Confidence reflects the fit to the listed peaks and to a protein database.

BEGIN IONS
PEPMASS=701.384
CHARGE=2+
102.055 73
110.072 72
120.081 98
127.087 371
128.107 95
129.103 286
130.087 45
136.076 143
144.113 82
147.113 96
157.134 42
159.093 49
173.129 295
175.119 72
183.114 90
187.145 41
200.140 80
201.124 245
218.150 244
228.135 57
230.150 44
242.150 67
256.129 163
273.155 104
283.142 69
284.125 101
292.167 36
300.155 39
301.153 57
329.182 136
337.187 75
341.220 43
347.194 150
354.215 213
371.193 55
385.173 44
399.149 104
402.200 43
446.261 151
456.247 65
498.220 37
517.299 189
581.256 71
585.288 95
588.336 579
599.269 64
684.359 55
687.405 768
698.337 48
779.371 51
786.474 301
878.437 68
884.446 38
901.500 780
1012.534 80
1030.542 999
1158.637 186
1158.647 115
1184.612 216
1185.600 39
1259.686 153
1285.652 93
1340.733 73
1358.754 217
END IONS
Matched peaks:
102.055,immonium E
129.103,y1-H2O+
130.087,y1-NH3+
147.113,y1+
173.129,a2+
183.114,b2-H2O+
200.140,y2-H2O+
201.124,b2+
218.150,y2+
242.150,VAA internal
273.155,TK(+43.01) internal
283.142,K(+43.01)E-H2O internal
300.155,AVE internal
301.153,K(+43.01)E internal
329.182,y3-H2O+
341.220,VVAA internal
347.194,y3+
354.215,b3-H2O+
371.193,AAVE internal
402.200,TK(+43.01)E internal
446.261,y4+
517.299,y5+
588.336,y6+
599.269,b5-NH3+
687.405,y7+
698.337,b6-NH3+
786.474,y8+
901.500,y9+
1012.534,y10-H2O+
1030.542,y10+
1184.612,b11+
First choice: VTK(+43.01)EDVVAAVEAK [85%] / (+43.01)-VTKEDVVAAVEAK [5%]
Too few site-determining ions to place the modification firmly.
Modified residues: carbamylation on K3
Explained intensity: 68%
Species: Pseudomonas aeruginosa
Observed mass: 1400.753 Da

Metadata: The origin of the sample is Pseudomonas aeruginosa BWHPSA046. Protein cleavage by trypsin. The mass spectrometer used for acquisition was Q Exactive Plus. The software merged each recognised isotope cluster into one peak at charge 1.